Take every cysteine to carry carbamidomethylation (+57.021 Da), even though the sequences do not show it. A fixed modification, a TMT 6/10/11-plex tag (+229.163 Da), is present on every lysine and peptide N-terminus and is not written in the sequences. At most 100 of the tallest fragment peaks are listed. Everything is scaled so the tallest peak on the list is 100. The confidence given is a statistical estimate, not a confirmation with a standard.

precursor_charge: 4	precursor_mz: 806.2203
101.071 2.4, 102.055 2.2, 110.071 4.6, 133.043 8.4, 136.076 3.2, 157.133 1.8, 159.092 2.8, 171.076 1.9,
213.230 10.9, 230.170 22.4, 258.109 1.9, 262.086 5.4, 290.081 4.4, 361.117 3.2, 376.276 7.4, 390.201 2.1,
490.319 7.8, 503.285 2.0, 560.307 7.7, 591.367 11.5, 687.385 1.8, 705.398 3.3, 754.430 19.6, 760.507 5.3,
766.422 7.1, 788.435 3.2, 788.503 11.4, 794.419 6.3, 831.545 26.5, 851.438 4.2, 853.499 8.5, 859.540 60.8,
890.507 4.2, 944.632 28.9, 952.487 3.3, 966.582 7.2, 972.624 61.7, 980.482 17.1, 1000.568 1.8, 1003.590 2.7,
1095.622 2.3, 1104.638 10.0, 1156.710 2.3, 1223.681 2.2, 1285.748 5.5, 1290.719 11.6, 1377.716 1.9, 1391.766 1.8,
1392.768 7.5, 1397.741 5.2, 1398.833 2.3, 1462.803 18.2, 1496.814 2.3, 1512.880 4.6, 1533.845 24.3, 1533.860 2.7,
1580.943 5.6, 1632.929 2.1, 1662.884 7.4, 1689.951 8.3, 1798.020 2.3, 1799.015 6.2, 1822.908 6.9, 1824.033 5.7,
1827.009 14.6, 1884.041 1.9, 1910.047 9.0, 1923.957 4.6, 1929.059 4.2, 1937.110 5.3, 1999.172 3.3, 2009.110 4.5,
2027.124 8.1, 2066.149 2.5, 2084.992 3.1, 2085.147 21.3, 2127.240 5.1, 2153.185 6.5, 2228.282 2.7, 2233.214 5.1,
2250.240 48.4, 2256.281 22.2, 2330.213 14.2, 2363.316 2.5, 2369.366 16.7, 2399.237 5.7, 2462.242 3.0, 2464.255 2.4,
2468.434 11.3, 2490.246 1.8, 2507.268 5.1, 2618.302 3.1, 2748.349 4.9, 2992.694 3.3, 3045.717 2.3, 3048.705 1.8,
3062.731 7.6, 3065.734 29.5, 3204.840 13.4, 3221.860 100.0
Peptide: KNSAIPSELNEKQELVYTNK (99%)
Modified residues: only the fixed ones | Chemical formula: C132[13C]16H245N31[15N]4O43 | Theoretical neutral mass: 3220.8479 Da | Precursor mass error: +1.3 ppm | Explained intensity: 58% | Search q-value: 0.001 | Residues whose order the peaks leave open: K1-S3
Assigned peaks:
101.07,imm Q
102.06,imm E
136.08,imm Y
230.17,intact tag
376.28,y1
490.32,y2
591.37,y3
754.43,y4
760.51,a3
788.50,b3
831.55,a4
853.50,y5
859.54,b4
944.63,a5
966.58,y6
972.62,b5
1095.62,y7
1156.71,b7
1223.68,y8
1285.75,b8
1398.83,b9
1512.88,b10
1580.94,y9
1824.03,y11
1937.11,y12
1999.17,b12
2066.15,y13
2127.24,b13
2153.19,y14
2228.28,a14
2233.21,y15-NH3
2250.24,y15
2256.28,b14
2363.32,y16
2369.37,b15
2468.43,b16
3221.86,p

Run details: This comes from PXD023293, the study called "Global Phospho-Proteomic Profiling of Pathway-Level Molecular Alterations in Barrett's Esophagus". The sample was obtained from Homo sapiens. Conditions of this sample: material: esophageal biopsy; multiplexed: Barrett's esophagus, paired adjacent normal and non-Barrett's control biopsies. Proteins were cut into peptides with trypsin. Acquired on Q Exactive HF-X. The software merged each recognised isotope cluster into one peak at charge 1.